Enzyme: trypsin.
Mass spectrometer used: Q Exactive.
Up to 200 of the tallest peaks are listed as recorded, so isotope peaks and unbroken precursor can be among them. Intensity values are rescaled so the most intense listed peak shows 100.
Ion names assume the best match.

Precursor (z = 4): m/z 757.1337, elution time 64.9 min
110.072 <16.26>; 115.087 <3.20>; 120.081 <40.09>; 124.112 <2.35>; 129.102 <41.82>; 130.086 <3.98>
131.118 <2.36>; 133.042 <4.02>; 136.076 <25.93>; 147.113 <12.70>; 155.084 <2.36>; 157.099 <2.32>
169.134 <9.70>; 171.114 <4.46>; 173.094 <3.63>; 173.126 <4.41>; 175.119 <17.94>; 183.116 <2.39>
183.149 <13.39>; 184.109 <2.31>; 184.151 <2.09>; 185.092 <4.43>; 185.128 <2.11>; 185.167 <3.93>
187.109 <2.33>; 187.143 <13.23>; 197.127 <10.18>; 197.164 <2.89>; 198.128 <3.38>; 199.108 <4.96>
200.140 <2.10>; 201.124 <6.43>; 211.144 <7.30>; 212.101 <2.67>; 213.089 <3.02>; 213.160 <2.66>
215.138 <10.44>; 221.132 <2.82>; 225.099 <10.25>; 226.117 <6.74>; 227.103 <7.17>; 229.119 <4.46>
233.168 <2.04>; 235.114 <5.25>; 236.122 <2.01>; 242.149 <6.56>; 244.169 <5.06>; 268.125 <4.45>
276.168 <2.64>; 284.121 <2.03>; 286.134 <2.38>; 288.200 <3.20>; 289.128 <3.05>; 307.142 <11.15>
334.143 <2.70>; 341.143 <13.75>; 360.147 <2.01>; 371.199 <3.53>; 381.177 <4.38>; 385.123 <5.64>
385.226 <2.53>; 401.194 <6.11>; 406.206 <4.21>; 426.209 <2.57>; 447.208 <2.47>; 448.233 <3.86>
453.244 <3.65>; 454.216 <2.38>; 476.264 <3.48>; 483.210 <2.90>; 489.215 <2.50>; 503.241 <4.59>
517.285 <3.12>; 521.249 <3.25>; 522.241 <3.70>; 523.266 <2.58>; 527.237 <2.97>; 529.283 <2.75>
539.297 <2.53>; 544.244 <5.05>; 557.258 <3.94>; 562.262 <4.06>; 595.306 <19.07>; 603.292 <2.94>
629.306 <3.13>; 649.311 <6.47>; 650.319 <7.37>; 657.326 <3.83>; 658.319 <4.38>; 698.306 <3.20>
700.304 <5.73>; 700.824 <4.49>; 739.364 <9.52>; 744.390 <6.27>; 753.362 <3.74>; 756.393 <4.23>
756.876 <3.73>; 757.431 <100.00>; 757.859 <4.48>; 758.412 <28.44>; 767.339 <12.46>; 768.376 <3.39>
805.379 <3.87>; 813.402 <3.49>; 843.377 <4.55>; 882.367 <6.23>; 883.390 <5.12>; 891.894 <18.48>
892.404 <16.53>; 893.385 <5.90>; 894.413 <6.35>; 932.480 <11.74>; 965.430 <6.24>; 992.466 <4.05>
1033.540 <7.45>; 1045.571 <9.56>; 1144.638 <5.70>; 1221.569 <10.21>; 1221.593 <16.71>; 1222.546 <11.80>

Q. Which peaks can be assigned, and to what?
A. 175.119 [y1+], 288.200 [y2+], 448.233 [y3+], 595.306 [y4+], 767.339 [y6+], 882.367 [y7+], 1221.569 [y10+], 843.377 [y14++], 891.894 [y15++], 276.168 [b2+], 932.480 [b8+], 1045.571 [b9+], 1144.638 [b10+], 992.466 [y8-H2O+], 883.390 [y15-NH3++], 284.121 [PGE internal], 341.143 [EPN internal], 381.177 [PPGE internal], 120.081 [immonium F], 133.042 [immonium C(cam)], 136.076 [immonium Y], 892.404 [y15++ isotope]

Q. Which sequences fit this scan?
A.
- FKLPPGEYIVVPSTFEPNKDGDFC[Carbamidomethyl]IR (99%)

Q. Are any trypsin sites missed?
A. Cleavage was missed after K2 and K19, for a total of 2.